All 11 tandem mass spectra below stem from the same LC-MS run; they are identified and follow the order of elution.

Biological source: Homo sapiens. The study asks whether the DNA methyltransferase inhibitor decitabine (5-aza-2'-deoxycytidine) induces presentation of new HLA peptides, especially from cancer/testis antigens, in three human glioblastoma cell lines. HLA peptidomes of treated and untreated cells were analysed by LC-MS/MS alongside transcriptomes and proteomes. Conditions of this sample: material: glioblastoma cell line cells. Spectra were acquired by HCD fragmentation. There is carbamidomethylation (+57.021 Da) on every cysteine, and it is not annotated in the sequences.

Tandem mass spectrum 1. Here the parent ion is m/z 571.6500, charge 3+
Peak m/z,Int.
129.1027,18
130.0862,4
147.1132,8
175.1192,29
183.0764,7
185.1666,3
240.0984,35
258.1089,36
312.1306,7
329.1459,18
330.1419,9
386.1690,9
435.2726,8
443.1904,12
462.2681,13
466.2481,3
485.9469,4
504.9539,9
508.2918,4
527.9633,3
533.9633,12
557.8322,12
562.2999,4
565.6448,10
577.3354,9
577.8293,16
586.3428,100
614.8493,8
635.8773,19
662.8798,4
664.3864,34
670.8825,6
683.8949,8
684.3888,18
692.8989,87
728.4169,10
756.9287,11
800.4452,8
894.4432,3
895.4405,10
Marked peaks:
175.1192: y1 +R
557.8322: y11(2+)
586.3428: y12(2+) +G
635.8773: y13(2+) +V
664.3864: y14(2+) +G
692.8989: y15(2+) +G
728.4169: y16(2+) +A
485.9469: y16(3+)
756.9287: y17(2+) +G
504.9539: y17(3+)
800.4452: y18(2+) +S
533.9633: y18(3+)
258.1089: b3 +(+42.01)-ASG
329.1459: b4 +A
386.1690: b5 +G
443.1904: b6 +G
435.2726: y7-NH3(2+)
577.3354: y12-H2O(2+)
577.8293: y12-NH3(2+)
683.8949: y15-H2O(2+)
684.3888: y15-NH3(2+)
183.0764: b2-H2O
240.0984: b3-H2O
565.6448: precursor-H2O(3+)
Putative IDs:
* (+42.01)-ASGAGGVGGGGGGKIRTRR (near certain, 99%)
Modifications: acetylation on the N-terminus | Share of listed intensity explained: 83% | Bond coverage: 9 of 18

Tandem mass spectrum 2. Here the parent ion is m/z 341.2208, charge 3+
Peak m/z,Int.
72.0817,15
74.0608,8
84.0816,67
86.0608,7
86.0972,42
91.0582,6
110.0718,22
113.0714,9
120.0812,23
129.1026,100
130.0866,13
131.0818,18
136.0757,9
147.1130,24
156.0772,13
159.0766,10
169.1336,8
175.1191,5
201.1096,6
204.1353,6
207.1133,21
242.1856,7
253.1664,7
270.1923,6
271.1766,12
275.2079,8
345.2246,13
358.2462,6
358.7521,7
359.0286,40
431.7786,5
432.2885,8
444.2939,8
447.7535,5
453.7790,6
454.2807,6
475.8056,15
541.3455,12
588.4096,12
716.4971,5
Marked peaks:
147.1130: y1 +K
74.0608: y1(2+)
275.2079: y2 +K
588.4096: y5 +TVI
716.4971: y6 +K
358.7521: y6(2+)
432.2885: y7(2+) +F
475.8056: y8(2+) +S
159.0766: b2 +AS
129.1026: y1-H2O
130.0866: y1-NH3
131.0818: a2
72.0817: imm(V)
84.0816: imm(K-NH3)
86.0972: imm(L/I)
120.0812: imm(F)
Putative IDs:
* ASFKTVIKK (near certain, 99%)
Modifications: none | Share of listed intensity explained: 60% | Bond coverage: 6 of 8

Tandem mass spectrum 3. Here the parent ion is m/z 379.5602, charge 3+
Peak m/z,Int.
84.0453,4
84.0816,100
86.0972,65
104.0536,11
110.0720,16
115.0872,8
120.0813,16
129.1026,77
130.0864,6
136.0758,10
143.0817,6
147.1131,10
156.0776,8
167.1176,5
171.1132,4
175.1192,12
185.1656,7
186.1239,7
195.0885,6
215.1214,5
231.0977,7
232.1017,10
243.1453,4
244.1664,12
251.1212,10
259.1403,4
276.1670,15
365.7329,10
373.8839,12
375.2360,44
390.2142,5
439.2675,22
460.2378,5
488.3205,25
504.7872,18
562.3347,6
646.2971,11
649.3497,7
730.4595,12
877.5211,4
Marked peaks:
175.1192: y1 +R
276.1670: y2 +T
375.2360: y3 +V
488.3205: y4 +I
730.4595: y7 +GGK
365.7329: y7(2+)
877.5211: y8 +F
439.2675: y8(2+)
504.7872: y9(2+) +M
649.3497: b6
259.1403: y2-NH3
373.8839: precursor-NH3(3+)
186.1239: int GK
243.1453: int GGK
390.2142: int FGGK
84.0816: imm(K-NH3)
86.0972: imm(L/I)
104.0536: imm(M)
120.0813: imm(F)
Putative IDs:
* KMFGGKIVTR (near certain, 99%)
Modifications: none | Share of listed intensity explained: 63% | Bond coverage: 7 of 9

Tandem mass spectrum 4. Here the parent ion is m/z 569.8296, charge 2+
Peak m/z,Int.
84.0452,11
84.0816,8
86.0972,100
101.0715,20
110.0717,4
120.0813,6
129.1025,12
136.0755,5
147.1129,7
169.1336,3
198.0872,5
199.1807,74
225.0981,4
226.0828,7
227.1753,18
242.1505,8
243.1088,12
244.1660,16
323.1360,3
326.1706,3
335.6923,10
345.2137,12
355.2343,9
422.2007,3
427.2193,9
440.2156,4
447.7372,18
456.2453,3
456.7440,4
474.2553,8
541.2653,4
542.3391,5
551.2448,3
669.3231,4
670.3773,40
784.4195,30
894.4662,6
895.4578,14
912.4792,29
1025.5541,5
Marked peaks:
147.1129: y1 +K
244.1660: y2 +P
345.2137: y3 +T
474.2553: y4 +E
670.3773: y6 +PV
335.6923: y6(2+)
784.4195: y7 +N
912.4792: y8 +Q
456.7440: y8(2+)
1025.5541: y9 +I
227.1753: b2 +II
355.2343: b3 +Q
129.1025: y1-H2O
456.2453: y4-H2O
894.4662: y8-H2O
895.4578: y8-NH3
447.7372: y8-H2O(2+)
199.1807: a2
242.1505: int IQ
243.1088: int QN
326.1706: int PVE
427.2193: int PVET
440.2156: int NPVE
84.0452: imm(E-H2O)
84.0816: imm(K-NH3)
86.0972: imm(L/I)
101.0715: imm(Q)
Putative IDs:
* IIQNPVETPK (near certain, 99%)
Modifications: none | Share of listed intensity explained: 90% | Bond coverage: 8 of 9

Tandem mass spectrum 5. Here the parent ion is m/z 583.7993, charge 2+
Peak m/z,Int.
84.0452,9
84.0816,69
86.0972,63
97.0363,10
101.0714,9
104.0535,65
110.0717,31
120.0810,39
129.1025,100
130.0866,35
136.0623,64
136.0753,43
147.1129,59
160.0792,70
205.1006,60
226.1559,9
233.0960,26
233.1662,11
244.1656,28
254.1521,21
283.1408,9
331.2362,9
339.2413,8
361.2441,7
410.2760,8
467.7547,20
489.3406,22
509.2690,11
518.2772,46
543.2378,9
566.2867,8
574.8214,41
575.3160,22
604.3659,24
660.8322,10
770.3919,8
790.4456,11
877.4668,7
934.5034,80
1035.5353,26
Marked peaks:
147.1129: y1 +K
361.2441: y3 +TL
489.3406: y4 +K
604.3659: y5 +D
790.4456: y6 +W
877.4668: y7 +S
934.5034: y8 +G
467.7547: y8(2+)
1035.5353: y9 +T
518.2772: y9(2+)
233.0960: b2 +MT
129.1025: y1-H2O
130.0866: y1-NH3
509.2690: y9-H2O(2+)
205.1006: a2
84.0816: imm(K-NH3)
86.0972: imm(L/I)
104.0535: imm(M)
Putative IDs:
* MTGSWDKTLK (near certain, 99%)
Modifications: none | Share of listed intensity explained: 61% | Bond coverage: 8 of 9

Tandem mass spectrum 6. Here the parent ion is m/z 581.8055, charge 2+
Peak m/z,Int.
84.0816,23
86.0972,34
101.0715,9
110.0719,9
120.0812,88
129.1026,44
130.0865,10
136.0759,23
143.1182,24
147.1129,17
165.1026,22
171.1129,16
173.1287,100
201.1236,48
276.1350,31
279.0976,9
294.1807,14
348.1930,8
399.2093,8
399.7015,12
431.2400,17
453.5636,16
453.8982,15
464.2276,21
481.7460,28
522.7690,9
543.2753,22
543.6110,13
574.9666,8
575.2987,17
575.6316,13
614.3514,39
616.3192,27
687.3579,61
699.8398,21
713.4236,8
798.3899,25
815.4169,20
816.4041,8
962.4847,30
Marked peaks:
147.1129: y1 +K
294.1807: y2 +F
431.2400: y3 +H
616.3192: y5 +GQ
687.3579: y6 +A
815.4169: y7 +Q
962.4847: y8 +F
481.7460: y8(2+)
201.1236: b2 +SL
348.1930: b3 +F
129.1026: y1-H2O
130.0865: y1-NH3
798.3899: y7-NH3
399.7015: y7-NH3(2+)
173.1287: a2
276.1350: int FQ
84.0816: imm(K-NH3)
86.0972: imm(L/I)
101.0715: imm(Q)
110.0719: imm(H)
120.0812: imm(F)
Putative IDs:
* SLFQAGQHFK (near certain, 99%)
Modifications: none | Share of listed intensity explained: 68% | Bond coverage: 7 of 9

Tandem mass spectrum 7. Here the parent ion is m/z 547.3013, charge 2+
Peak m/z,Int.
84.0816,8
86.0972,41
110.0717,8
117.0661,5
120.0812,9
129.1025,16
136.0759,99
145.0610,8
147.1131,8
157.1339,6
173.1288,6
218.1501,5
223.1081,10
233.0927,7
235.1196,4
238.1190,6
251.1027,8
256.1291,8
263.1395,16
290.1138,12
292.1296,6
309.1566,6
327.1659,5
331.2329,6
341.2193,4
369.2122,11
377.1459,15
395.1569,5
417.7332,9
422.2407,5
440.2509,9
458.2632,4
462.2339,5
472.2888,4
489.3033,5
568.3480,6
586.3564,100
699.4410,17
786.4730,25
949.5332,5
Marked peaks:
147.1131: y1 +K
218.1501: y2 +A
331.2329: y3 +L
489.3033: y5 +GT
586.3564: y6 +P
699.4410: y7 +L
786.4730: y8 +S
949.5332: y9 +Y
145.0610: b2 +GS
395.1569: b4 +YS
129.1025: y1-H2O
568.3480: y6-H2O
341.2193: y7-H2O(2+)
290.1138: b3-H2O
377.1459: b4-H2O
117.0661: a2
223.1081: int SY-CO
233.0927: int SY-H2O
238.1190: int PGT-H2O
251.1027: int SY
256.1291: int PGT
369.2122: int LPGT
440.2509: int PGTLA
84.0816: imm(K-NH3)
86.0972: imm(L/I)
136.0759: imm(Y)
Putative IDs:
* GSYSLPGTLAK (near certain, 99%)
Modifications: none | Share of listed intensity explained: 83% | Bond coverage: 8 of 10

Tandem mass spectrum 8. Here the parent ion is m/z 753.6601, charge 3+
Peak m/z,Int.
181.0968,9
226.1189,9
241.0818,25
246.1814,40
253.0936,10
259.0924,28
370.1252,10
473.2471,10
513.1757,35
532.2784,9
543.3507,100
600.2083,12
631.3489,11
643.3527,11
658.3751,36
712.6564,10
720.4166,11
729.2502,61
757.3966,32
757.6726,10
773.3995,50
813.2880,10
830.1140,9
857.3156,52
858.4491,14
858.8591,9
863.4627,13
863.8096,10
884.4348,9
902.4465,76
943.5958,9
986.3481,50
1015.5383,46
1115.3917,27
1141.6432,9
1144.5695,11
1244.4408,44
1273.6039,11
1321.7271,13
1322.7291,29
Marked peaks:
246.1814: y2 +VK
543.3507: y5 +PTV
658.3751: y6 +D
773.3995: y7 +D
902.4465: y8 +E
1015.5383: y9 +L
1144.5695: y10 +E
1273.6039: y11 +E
253.0936: b2 +HD
513.1757: b4 +EM
600.2083: b5 +S
729.2502: b6 +E
857.3156: b7 +Q
986.3481: b8 +E
1115.3917: b9 +E
1244.4408: b10 +E
884.4348: y8-H2O
241.0818: int EE-H2O
259.0924: int EE
Putative IDs:
* HDEMSEQEEELEDDPTVVK (near certain, 99%)
Modifications: none | Share of listed intensity explained: 74% | Bond coverage: 13 of 18

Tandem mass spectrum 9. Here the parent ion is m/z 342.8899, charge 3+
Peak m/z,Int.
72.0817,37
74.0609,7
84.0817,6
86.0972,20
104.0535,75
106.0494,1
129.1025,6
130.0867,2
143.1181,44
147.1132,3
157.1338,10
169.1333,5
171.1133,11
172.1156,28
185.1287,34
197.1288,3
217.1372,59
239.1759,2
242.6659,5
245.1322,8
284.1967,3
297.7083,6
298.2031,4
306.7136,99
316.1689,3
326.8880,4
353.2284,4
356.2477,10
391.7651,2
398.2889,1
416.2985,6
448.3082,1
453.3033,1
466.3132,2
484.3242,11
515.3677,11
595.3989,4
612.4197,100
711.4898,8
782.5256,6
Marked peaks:
147.1132: y1 +K
74.0609: y1(2+)
416.2985: y3 +RL
515.3677: y4 +V
612.4197: y5 +P
306.7136: y5(2+)
711.4898: y6 +V
356.2477: y6(2+)
782.5256: y7 +A
391.7651: y7(2+)
448.3082: y8(2+) +L
245.1322: b2 +ML
316.1689: b3 +A
129.1025: y1-H2O
130.0867: y1-NH3
398.2889: y3-H2O
595.3989: y5-NH3
298.2031: y5-NH3(2+)
217.1372: a2
143.1181: int AV-CO
157.1338: int LA-CO
169.1333: int VP-CO
171.1133: int AV
185.1287: int LA
197.1288: int VP
284.1967: int LAV
353.2284: int PVR
466.3132: int PVRL
72.0817: imm(V)
84.0817: imm(K-NH3)
86.0972: imm(L/I)
104.0535: imm(M)
Putative IDs:
* MLAVPVRLK (near certain, 99%)
Modifications: none | Share of listed intensity explained: 91% | Bond coverage: 7 of 8

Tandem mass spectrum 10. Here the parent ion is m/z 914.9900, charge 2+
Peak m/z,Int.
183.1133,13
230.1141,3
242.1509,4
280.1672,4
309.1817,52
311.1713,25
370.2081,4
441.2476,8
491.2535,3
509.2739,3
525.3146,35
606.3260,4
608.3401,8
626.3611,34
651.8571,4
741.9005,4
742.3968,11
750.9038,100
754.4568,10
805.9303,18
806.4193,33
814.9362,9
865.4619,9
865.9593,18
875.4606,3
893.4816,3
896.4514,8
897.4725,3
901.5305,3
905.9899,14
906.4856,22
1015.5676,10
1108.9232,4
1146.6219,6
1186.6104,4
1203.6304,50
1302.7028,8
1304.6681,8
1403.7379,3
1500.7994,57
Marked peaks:
525.3146: y5
754.4568: y7 +KT
901.5305: y8 +F
1015.5676: y9 +N
1146.6219: y10 +M
1302.7028: y12 +VG
651.8571: y12(2+)
1403.7379: y13 +T
1500.7994: y14 +P
750.9038: y14(2+)
814.9362: y15(2+) +Q
865.4619: y16(2+) +T
626.3611: b6
1203.6304: b11
1304.6681: b12 +T
741.9005: y14-H2O(2+)
742.3968: y14-NH3(2+)
805.9303: y15-H2O(2+)
806.4193: y15-NH3(2+)
183.1133: b2-H2O
311.1713: b3-H2O
509.2739: b5-H2O
608.3401: b6-H2O
1186.6104: b11-NH3
905.9899: precursor-H2O(2+)
906.4856: precursor-NH3(2+)
230.1141: int TQ
865.9593: y16(2+) M+1
Putative IDs:
* VTQPTVGMNFKTPRGPV (near certain, 99%)
Modifications: none | Share of listed intensity explained: 84% | Bond coverage: 12 of 16

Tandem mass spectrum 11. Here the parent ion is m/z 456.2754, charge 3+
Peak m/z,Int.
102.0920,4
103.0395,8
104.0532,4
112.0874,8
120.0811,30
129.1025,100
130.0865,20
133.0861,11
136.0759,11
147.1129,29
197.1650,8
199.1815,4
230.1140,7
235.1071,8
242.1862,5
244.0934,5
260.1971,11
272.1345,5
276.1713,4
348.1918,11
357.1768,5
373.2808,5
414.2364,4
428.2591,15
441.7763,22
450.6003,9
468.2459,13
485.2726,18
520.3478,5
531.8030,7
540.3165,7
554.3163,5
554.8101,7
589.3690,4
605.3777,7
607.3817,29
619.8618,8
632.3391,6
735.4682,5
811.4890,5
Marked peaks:
147.1129: y1 +K
260.1971: y2 +L
373.2808: y3 +L
520.3478: y4 +F
607.3817: y5 +S
441.7763: y7(2+) +FK
619.8618: y10(2+) +LQD
242.1862: b2 +KL
485.2726: b4 +QD
632.3391: b5 +F
554.3163: b9(2+)
129.1025: y1-H2O
130.0865: y1-NH3
589.3690: y5-H2O
554.8101: y9-NH3(2+)
468.2459: b4-NH3
450.6003: precursor-NH3(3+)
235.1071: int SF
244.0934: int QD
276.1713: int FK
348.1918: int SFL
357.1768: int LQD
120.0811: imm(F)
Putative IDs:
* KLQDFKSFLLK (near certain, 99%)
Modifications: none | Share of listed intensity explained: 75% | Bond coverage: 9 of 10